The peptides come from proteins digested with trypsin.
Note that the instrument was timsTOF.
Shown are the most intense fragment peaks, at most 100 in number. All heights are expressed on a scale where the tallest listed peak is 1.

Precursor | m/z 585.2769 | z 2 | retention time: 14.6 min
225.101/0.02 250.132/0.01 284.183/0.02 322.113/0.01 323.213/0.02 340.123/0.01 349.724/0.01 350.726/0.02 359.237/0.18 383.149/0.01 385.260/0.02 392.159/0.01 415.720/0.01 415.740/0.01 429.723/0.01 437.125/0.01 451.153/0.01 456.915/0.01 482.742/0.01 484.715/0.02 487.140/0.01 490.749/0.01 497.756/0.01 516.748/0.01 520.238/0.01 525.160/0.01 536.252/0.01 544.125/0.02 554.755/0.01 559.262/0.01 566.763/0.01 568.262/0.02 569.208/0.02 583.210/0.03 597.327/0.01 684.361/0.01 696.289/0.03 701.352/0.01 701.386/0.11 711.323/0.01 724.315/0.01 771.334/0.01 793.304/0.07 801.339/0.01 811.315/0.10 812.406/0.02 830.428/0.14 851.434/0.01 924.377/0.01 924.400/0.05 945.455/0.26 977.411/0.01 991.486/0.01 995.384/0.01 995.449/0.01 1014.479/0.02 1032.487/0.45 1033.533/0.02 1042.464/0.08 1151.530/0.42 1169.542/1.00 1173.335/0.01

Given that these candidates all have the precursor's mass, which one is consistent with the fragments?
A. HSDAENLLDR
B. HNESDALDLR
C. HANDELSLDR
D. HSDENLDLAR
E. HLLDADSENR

Candidate D, HSDENLDLAR. Series b and y, matched ions: 8 for A, 4 for B, 3 for C, 12 for D and 3 for E.

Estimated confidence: 99%
Peak identities:
m/z 359.237: y3+ +LAR
m/z 701.386: y6+ +NLD
m/z 830.428: y7+ +E
m/z 415.720: y7++
m/z 945.455: y8+ +D
m/z 1032.487: y9+ +S
m/z 516.748: y9++
m/z 340.123: b3+ +HSD
m/z 583.210: b5+ +EN
m/z 696.289: b6+ +L
m/z 811.315: b7+ +D
m/z 924.400: b8+ +L
m/z 684.361: y6-NH3+
m/z 1014.479: y9-H2O+
m/z 322.113: b3-H2O+
m/z 451.153: b4-H2O+
m/z 793.304: b7-H2O+
m/z 1169.542: prec+